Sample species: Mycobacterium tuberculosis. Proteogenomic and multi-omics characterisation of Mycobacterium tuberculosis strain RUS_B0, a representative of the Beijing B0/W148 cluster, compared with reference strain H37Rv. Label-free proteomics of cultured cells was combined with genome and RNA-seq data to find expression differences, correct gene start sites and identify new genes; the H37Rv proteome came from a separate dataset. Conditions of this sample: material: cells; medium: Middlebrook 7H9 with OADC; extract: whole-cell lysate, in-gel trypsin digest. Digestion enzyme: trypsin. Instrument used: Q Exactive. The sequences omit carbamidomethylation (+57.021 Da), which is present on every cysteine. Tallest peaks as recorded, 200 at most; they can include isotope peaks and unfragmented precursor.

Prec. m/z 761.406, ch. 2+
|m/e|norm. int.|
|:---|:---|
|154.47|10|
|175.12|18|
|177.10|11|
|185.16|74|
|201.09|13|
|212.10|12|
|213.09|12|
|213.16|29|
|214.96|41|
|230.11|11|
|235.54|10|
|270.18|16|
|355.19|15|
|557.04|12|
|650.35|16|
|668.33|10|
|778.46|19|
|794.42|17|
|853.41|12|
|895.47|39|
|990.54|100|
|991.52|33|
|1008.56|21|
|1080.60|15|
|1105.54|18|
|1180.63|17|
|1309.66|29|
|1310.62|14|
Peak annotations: 175.12: y1; 650.35: y5; 778.46: y6; 990.54: y8; 1105.54: y9; 1309.66: y11; 213.16: b2; 270.18: b3; 185.16: a2; 213.09: int(DP)
Likeliest peptide: IVGFDPDKTFQVR (prob. 99%)
Share of listed intensity explained: 51%
Backbone bonds with an ion: 7 of 12
Source protein: Transketolase (tkt, P9WG25)
Location: 298-310